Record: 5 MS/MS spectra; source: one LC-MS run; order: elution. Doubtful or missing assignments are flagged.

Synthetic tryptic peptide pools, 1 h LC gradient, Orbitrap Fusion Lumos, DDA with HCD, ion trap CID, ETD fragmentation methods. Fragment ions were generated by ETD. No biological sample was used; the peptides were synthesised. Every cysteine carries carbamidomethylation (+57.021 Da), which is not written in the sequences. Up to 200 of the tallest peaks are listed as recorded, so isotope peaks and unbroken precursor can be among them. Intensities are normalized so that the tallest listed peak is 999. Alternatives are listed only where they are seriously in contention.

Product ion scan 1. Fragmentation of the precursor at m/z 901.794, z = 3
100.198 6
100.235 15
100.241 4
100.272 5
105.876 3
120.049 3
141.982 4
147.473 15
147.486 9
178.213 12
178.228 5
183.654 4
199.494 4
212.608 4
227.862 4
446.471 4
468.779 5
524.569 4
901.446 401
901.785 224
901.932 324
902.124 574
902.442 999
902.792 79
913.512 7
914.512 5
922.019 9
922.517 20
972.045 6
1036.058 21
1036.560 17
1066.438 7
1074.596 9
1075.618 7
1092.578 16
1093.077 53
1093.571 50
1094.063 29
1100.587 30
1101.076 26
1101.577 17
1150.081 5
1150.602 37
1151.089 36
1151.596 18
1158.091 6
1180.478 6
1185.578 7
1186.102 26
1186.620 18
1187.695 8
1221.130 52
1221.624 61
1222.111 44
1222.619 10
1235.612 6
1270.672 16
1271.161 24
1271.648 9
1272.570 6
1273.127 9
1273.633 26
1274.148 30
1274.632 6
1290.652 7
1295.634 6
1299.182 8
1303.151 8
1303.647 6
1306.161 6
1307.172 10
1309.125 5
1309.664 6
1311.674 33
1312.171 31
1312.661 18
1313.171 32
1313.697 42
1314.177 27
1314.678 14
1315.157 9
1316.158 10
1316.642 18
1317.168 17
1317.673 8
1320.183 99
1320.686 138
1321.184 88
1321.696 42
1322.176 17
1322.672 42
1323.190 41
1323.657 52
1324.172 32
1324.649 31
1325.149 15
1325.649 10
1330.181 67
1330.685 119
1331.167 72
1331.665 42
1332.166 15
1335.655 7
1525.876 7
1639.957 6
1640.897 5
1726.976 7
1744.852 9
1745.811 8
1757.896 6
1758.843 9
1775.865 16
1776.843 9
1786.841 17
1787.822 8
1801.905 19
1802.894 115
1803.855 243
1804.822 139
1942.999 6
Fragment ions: 1066.438 (c10), 1092.578 (z20++), 1150.081 (z21++), 1180.478 (c11), 1187.695 (z11+H), 1221.130 (z23++), 1221.624 (z23++ iso1), 1270.672 (z24++), 1273.633 (c24++), 1726.976 (z16+H), 1801.905 (c17)
Sequence: M[Oxidation]VAADNQDTSNLPQLAVPAPRVSHR
Posterior probability: 90%

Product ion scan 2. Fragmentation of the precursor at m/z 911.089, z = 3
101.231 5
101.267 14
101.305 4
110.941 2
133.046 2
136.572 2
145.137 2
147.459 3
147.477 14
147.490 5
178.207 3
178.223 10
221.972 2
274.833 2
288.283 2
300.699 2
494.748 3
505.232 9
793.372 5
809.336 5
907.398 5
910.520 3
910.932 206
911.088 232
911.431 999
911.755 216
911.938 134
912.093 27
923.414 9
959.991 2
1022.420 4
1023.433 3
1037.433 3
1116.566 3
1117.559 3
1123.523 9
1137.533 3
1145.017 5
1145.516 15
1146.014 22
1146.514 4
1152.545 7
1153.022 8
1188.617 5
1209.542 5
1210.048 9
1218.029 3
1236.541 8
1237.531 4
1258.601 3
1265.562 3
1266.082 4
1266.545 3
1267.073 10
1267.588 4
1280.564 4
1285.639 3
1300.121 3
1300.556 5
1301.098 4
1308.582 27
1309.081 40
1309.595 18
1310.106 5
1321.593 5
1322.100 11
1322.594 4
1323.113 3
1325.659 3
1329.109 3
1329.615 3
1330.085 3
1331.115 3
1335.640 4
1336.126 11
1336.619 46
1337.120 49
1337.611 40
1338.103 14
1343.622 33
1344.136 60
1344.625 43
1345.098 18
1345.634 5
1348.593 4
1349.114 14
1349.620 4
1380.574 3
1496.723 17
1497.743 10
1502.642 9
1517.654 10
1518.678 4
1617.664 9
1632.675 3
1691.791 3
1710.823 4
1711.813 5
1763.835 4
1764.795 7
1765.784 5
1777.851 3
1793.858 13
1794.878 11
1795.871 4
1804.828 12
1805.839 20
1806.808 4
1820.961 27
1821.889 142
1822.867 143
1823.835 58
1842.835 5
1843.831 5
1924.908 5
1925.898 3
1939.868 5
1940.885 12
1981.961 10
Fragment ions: 505.232 (y5), 793.372 (c7), 809.336 (z8+H), 907.398 (z9), 911.088 (prec+++), 923.414 (y9), 1022.420 (z10), 1023.433 (z10+H), 1145.017 (z21++), 1209.542 (z22++), 1210.048 (z22++ iso1), 1236.541 (z12), 1237.531 (z12+H), 1308.582 (z24++), 1309.081 (z24++ iso1), 1496.723 (c13), 1502.642 (z14+H), 1517.654 (y14), 1617.664 (z15+H), 1632.675 (y15), 1710.823 (c15), 1711.813 (c15 iso1), 1924.908 (c17), 1925.898 (c17 iso1), 1939.868 (z18), 1940.885 (z18+H), 1981.961 (c18)
Sequence: VTPEGEYIPLDHQDVDVGFDGGTDR
Posterior probability: 90%

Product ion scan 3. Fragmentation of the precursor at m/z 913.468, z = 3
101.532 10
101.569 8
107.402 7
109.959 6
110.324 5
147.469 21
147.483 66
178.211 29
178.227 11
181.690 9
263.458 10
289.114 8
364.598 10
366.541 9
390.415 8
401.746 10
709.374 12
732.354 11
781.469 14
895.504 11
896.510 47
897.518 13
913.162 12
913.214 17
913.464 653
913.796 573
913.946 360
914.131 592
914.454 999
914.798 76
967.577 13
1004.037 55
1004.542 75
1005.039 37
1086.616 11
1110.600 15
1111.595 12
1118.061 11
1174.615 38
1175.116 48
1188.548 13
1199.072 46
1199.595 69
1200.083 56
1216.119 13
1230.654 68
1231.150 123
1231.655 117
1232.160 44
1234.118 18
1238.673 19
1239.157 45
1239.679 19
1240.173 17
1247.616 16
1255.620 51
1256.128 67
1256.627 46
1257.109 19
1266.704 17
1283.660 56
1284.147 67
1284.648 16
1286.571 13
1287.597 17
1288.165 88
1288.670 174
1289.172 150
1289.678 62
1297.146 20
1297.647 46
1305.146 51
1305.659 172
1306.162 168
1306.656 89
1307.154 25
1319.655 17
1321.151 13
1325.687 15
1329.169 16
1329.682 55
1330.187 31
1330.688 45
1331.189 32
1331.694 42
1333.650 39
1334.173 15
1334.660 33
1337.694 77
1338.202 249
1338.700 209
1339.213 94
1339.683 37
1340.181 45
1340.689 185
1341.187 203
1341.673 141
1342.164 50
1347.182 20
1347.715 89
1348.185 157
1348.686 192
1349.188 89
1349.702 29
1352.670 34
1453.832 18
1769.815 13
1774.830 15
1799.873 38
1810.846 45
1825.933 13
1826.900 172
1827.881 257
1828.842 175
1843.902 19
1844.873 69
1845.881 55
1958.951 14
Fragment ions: 781.469 (z7), 895.504 (z8), 896.510 (z8+H), 897.518 (z8+H iso1), 913.464 (prec+++), 913.796 (prec+++ iso1), 914.131 (prec+++ iso2), 1188.548 (c10), 1199.072 (c21++), 1230.654 (z22++), 1231.150 (z22++ iso1), 1231.655 (z22++ iso2), 1232.160 (z22++ iso3), 1255.620 (c22++), 1256.128 (c22++ iso1), 1256.627 (c22++ iso2), 1288.165 (z23++), 1288.670 (z23++ iso1), 1289.172 (z23++ iso2), 1289.678 (z23++ iso3), 1305.146 (c23++), 1844.873 (c16), 1845.881 (c16 iso1), 1958.951 (c17)
Sequence: M[Oxidation]DIQLDPARDDLPLM[Oxidation]ANTSHILVK
Posterior probability: 90%

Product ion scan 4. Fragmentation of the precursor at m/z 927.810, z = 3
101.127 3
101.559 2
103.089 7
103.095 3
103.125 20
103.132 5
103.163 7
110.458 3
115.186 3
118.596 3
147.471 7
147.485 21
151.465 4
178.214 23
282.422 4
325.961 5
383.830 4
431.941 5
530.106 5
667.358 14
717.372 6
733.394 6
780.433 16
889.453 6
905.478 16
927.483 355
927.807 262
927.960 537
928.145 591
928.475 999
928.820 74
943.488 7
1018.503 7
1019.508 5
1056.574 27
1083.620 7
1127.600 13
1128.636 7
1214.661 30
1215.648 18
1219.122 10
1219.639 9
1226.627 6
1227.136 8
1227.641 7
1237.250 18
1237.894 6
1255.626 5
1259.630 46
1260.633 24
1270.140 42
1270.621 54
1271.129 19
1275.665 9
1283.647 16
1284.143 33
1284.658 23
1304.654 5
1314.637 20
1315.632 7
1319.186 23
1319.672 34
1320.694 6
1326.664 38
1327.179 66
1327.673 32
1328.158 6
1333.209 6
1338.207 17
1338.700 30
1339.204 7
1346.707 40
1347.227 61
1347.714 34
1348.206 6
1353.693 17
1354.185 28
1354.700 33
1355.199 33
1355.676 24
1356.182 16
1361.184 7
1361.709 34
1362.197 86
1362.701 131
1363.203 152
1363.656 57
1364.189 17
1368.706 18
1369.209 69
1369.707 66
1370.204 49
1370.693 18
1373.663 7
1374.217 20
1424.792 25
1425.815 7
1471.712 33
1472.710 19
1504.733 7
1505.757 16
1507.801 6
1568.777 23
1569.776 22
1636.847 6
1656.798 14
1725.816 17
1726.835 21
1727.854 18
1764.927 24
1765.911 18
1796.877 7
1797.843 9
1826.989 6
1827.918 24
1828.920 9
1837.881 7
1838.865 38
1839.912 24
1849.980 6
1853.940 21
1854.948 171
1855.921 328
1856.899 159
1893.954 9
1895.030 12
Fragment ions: 667.358 (c6), 717.372 (z6), 780.433 (c7), 889.453 (z8), 905.478 (y8), 927.807 (prec+++), 928.145 (prec+++ iso1), 928.475 (prec+++ iso2), 943.488 (c8), 1018.503 (z9), 1019.508 (z9+H), 1056.574 (c9), 1127.600 (c10), 1214.661 (c11), 1219.122 (z22++), 1259.630 (y11), 1260.633 (y11 iso1), 1270.140 (c23++), 1283.647 (z23++), 1284.143 (z23++ iso1), 1319.186 (z24++), 1326.664 (c24++), 1424.792 (c13), 1471.712 (y13), 1472.710 (y13 iso1), 1568.777 (z14), 1569.776 (z14+H), 1636.847 (c15), 1656.798 (z15+H), 1726.835 (z16), 1727.854 (z16+H), 1764.927 (c16), 1839.912 (z17), 1893.954 (c17)
Sequence: QAEIAHLYIASLPDPQEATACLELK
Posterior probability: 99%

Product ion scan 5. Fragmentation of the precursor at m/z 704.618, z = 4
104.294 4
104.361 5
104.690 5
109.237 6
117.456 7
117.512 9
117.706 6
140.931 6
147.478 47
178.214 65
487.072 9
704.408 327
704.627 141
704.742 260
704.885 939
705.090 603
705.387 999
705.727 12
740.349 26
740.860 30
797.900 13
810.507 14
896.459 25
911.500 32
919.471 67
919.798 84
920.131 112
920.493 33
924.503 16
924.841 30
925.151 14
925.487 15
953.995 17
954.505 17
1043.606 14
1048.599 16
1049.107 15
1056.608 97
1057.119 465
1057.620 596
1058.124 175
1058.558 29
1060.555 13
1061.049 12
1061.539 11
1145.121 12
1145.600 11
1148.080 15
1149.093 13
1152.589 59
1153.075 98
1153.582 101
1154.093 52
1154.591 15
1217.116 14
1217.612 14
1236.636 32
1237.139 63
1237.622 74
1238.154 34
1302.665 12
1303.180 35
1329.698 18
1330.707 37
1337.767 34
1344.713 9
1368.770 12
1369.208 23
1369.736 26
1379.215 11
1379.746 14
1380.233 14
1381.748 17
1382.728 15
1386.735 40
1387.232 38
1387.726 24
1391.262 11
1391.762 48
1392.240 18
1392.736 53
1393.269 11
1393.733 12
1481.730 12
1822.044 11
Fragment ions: 740.349 (z12++), 810.507 (c8), 896.459 (c17++), 911.500 (z7), 1148.080 (c21++), 1236.636 (z22++), 1237.139 (z22++ iso1), 1329.698 (c24++), 1337.767 (c13)
Sequence: LVDAIPALADELVMEHGNLM[Oxidation]EHLLR
Posterior probability: 80%
Alternative assignments: LVDAIPALADELVM[Oxidation]EHGNLMEHLLR (confidence 5%)
These differ only in where the modification sits.